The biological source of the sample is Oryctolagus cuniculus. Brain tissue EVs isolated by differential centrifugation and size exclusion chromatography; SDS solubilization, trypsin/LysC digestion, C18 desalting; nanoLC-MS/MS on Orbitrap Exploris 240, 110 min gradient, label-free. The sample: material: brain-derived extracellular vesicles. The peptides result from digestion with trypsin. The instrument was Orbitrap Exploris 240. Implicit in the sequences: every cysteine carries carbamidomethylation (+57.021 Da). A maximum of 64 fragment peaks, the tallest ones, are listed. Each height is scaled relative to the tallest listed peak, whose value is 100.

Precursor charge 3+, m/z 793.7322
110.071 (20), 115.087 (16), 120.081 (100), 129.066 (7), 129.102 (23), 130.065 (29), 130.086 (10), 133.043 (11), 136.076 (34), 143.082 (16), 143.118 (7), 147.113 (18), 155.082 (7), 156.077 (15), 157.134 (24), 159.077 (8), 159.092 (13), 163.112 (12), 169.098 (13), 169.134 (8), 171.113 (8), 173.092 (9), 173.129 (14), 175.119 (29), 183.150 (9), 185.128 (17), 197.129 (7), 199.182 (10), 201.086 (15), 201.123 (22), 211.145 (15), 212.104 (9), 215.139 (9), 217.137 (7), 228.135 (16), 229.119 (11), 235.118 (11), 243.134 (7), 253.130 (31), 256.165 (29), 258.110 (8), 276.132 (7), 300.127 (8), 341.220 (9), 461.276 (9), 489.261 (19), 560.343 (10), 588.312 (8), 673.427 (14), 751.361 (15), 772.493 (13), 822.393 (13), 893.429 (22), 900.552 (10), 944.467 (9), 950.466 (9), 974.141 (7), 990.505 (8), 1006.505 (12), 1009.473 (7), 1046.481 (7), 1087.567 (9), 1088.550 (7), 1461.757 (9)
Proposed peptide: EAVTSCQEQLDAFQVLVNSLK
Match probability: 90%
Mods: only the fixed ones
Chemical formula: C102H167N27O36S
Monoisotopic mass: 2378.1788 Da
Matched intensity: 27%
Bonds covered: 7 of 20
Source protein: Dystonin (DST, G1T6S4)
Location: 2324-2344
Measured neutral mass: 2378.175 Da
Order taken from the database: E1-A2, V3-F13, N18-L20
What each peak is:
110.071 20 n/a
115.087 16 n/a
120.081 100 imm F
129.066 7 n/a
129.102 23 y1-18
130.065 29 n/a
130.086 10 y1-17
133.043 11 imm C(cam)
136.076 34 n/a
143.082 16 n/a
143.118 7 n/a
147.113 18 y1
155.082 7 n/a
156.077 15 n/a
157.134 24 n/a
159.077 8 n/a
159.092 13 n/a
163.112 12 n/a
169.098 13 n/a
169.134 8 n/a
171.113 8 n/a
173.092 9 a2
173.129 14 n/a
175.119 29 n/a
183.150 9 n/a
185.128 17 n/a
197.129 7 n/a
199.182 10 n/a
201.086 15 b2
201.123 22 n/a
211.145 15 n/a
212.104 9 n/a
215.139 9 n/a
217.137 7 n/a
228.135 16 n/a
229.119 11 n/a
235.118 11 n/a
243.134 7 n/a
253.130 31 n/a
256.165 29 n/a
258.110 8 n/a
276.132 7 n/a
300.127 8 n/a
341.220 9 internal QVL
461.276 9 y4
489.261 19 n/a
560.343 10 y5
588.312 8 n/a
673.427 14 y6
751.361 15 n/a
772.493 13 y7
822.393 13 n/a
893.429 22 n/a
900.552 10 y8
944.467 9 n/a
950.466 9 n/a
974.141 7 n/a
990.505 8 n/a
1006.505 12 n/a
1009.473 7 n/a
1046.481 7 n/a
1087.567 9 n/a
1088.550 7 n/a
1461.757 9 n/a